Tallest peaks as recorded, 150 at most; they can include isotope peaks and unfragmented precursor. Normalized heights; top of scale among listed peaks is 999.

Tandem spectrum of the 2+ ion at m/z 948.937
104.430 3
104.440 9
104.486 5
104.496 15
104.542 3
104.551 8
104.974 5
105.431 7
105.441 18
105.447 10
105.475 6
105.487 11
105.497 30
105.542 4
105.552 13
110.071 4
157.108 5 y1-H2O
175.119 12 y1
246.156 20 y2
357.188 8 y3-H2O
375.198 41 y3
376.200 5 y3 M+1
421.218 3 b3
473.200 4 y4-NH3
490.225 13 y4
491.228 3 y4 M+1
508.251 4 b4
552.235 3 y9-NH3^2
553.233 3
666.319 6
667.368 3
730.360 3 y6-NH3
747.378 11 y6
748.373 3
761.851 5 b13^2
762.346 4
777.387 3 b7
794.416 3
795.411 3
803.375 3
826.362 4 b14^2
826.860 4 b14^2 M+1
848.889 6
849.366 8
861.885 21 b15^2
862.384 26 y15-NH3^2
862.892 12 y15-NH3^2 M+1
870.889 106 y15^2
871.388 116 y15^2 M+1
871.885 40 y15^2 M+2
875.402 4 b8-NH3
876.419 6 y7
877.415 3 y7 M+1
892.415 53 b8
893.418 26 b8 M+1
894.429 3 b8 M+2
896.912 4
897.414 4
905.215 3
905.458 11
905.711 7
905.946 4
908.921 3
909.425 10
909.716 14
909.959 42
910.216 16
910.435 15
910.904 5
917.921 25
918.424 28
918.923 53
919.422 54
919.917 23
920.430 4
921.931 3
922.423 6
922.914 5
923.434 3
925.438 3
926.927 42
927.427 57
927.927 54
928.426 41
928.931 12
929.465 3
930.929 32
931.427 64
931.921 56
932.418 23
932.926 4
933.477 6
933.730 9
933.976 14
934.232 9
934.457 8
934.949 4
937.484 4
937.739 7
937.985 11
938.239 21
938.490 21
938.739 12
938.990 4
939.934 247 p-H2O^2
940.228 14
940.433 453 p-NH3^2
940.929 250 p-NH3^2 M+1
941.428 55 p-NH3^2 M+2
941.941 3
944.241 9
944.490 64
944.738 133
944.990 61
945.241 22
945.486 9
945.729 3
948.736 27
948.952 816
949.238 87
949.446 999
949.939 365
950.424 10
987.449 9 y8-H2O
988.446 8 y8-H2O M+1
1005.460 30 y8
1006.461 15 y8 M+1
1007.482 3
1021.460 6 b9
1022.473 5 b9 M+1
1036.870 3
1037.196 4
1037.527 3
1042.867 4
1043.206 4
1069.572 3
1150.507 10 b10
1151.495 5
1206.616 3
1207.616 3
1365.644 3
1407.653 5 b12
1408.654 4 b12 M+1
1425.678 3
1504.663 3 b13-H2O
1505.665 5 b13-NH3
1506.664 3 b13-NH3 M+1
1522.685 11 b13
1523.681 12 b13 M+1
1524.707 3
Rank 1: RTYSPTADEETRDEAR, high, 99%
PTMs: none
Matched intensity: 31%
Bonds covered: 11 of 15
From protein: OmpA/MotB domain protein (Amuc_0682, B2UPY4)
Taxon: Akkermansia muciniphila
Observed mass: 1895.859 Da

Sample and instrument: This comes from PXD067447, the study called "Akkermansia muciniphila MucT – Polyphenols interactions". Sample: Akkermansia muciniphila ATCC BAA-835. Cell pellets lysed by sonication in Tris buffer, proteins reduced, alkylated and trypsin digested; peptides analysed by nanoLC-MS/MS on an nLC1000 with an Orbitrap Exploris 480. Proteins were proteolysed with trypsin. Acquired on Orbitrap Exploris 480 with HCD.